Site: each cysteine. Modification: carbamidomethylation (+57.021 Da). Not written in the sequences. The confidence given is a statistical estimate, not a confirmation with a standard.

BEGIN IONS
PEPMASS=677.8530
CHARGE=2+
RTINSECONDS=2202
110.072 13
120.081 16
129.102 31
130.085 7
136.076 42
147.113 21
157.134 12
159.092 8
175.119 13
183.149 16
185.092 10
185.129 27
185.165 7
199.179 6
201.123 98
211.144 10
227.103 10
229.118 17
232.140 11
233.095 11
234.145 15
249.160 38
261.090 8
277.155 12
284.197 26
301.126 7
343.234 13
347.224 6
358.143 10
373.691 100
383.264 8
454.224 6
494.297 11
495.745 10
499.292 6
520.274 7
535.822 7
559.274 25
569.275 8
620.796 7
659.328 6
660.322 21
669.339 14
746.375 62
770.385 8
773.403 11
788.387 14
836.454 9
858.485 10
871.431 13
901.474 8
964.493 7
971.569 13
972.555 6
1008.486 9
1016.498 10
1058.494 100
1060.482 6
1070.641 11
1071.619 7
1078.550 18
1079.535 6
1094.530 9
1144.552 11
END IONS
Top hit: LYNQENVFLSK [0.99]
Modified residues: none; Chemical formula: C62H95N15O19; Theoretical neutral mass: 1353.6929 Da; Measured neutral mass: 1353.691 Da
Fragment assignments:
m/z 147.113: y1
m/z 234.145: y2
m/z 347.224: y3
m/z 494.297: y4
m/z 836.454: y7
m/z 1078.550: y9
m/z 277.155: b2
m/z 1008.486: b8
m/z 129.102: y1-H2O
m/z 130.085: y1-NH3
m/z 249.160: a2
m/z 669.339: p-NH3 2+
m/z 120.081: imm(F)
m/z 136.076: imm(Y)

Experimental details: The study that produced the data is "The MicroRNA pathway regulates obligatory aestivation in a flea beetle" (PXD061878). This one is from Psylliodes chrysocephalus. Recorded for this sample: material: whole body, adult females (pool of 4). The sample was digested using trypsin. For these measurements the instrument was Q Exactive and fragmentation was done by HCD.